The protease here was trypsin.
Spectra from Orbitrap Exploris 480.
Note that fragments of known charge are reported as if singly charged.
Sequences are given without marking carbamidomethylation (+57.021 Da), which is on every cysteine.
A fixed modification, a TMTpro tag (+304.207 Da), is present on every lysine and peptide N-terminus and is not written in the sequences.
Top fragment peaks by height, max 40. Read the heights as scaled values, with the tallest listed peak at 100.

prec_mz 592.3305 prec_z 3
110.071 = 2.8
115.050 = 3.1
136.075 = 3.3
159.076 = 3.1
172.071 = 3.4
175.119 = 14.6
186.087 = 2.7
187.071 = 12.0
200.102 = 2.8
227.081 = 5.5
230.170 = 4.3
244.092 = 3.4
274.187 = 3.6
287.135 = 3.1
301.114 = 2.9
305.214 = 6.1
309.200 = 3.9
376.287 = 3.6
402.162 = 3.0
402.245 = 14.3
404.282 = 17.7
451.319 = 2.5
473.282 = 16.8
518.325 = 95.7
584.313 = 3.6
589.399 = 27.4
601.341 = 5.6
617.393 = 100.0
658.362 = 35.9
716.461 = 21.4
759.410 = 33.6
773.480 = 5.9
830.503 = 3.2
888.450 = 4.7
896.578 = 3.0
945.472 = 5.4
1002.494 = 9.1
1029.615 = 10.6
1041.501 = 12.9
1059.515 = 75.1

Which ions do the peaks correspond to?
y_1 +R = 175.12, y_2 +V = 274.19, y_4 +GA = 402.25, y_5 +A = 473.28, y_6 +Q = 601.34, y_7 +G = 658.36, y_8 +T = 759.41, y_9 +E = 888.45, y_10 +G = 945.47, y_11 +G = 1002.49, y_12 +G = 1059.52, b_1 +V = 404.28, b_2 +N = 518.33, b_3 +V = 617.39, b_4 +V = 716.46, b_5 +G = 773.48, b_6 +G = 830.50, y_6-NH3 = 584.31, y_12-H2O = 1041.50, a_1 = 376.29, a_3 = 589.40, int. GG = 115.05, int. TG = 159.08, int. GGG = 172.07, int. GQ = 186.09, int. GE = 187.07, int. QA = 200.10, int. GGE = 244.09, int. TGQ = 287.14, int. GGGE = 301.11, tag ion = 305.21

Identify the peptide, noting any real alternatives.
VNVVGGGETGQAGAVR
Certainty: 99%
Next best: none

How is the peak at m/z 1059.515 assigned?
mz=1059.515; ion=y_12; description=the last 12 residues (GGGETGQAGAVR), charge 1+

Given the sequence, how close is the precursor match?
theoretical_mz=592.3292; error=+2.2 ppm.

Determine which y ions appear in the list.
y1, y2, y4, y5, y6, y7, y8, y9, y10, y11 and y12.

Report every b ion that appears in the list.
b1, b2, b3, b4, b5 and b6.